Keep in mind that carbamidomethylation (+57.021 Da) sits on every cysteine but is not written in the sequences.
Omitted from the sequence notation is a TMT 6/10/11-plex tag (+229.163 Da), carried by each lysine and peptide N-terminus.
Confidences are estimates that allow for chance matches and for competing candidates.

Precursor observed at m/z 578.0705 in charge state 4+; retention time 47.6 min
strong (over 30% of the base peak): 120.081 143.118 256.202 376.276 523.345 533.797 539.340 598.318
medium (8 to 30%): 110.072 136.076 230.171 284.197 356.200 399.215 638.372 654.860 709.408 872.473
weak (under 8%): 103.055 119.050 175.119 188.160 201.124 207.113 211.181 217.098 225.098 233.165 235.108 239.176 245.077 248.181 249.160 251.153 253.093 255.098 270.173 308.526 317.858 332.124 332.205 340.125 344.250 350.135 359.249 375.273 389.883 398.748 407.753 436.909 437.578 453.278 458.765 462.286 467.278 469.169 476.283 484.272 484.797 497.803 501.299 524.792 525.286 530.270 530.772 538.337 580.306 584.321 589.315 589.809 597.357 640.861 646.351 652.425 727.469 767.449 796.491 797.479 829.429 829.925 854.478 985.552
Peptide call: RDLISHDELFSDIYK
Estimated confidence: 0.99
Lower-ranked matches: none in contention
Monoisotopic mass: 2308.2469 Da | Cleavages seen: 12 of 14 | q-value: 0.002 | Protein's organism: Mus musculus | Termini: one end was not made by the enzyme
Explained peaks:
  110.072 imm(H)
  120.081 imm(F)
  136.076 imm(Y)
  201.124 int IS
  207.113 int FS-CO
  217.098 int FS-H2O
  225.098 int SH
  230.171 tag ion
  235.108 int FS
  245.077 int DE
  251.153 b2²⁺
  253.093 int HD
  270.173 y2²⁺
  317.858 b6³⁺
  332.124 int FSD-H2O
  340.125 int SHD
  350.135 int FSD
  356.200 b7³⁺
  359.249 y1-NH3
  376.276 y1
  398.748 b5-H2O²⁺
  399.215 b8³⁺
  407.753 b5²⁺
  436.909 b9³⁺
  467.278 b6-H2O²⁺
  469.169 int SHDE
  476.283 b6²⁺
  484.272 b2-NH3
  501.299 b2
  524.792 b7-H2O²⁺
  525.286 b7-NH3²⁺
  533.797 b7²⁺
  539.340 y2
  589.315 b8-H2O²⁺
  589.809 b8-NH3²⁺
  597.357 b3-NH3
  598.318 b8²⁺
  646.351 b9-NH3²⁺
  652.425 y3
  654.860 b9²⁺
  727.469 b4
  767.449 y4
  796.491 b5-H2O
  797.479 b5-NH3
  829.429 b12²⁺
  829.925 b12²⁺ isotope
  854.478 y5

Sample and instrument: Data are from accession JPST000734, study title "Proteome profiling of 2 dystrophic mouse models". Organism of origin: Mus musculus. Sample conditions: strain: C57BL/6 background; material: tibialis anterior muscle; health: mixed: healthy and Duchenne muscular dystrophy models; time: 80 weeks of age; multiplexed genotypes: wild type, mdx, mdx52 (3 mice each); fraction: IEF fraction 57. The digest was prepared with trypsin. Fragment spectra were generated by HCD and measured on Q Exactive.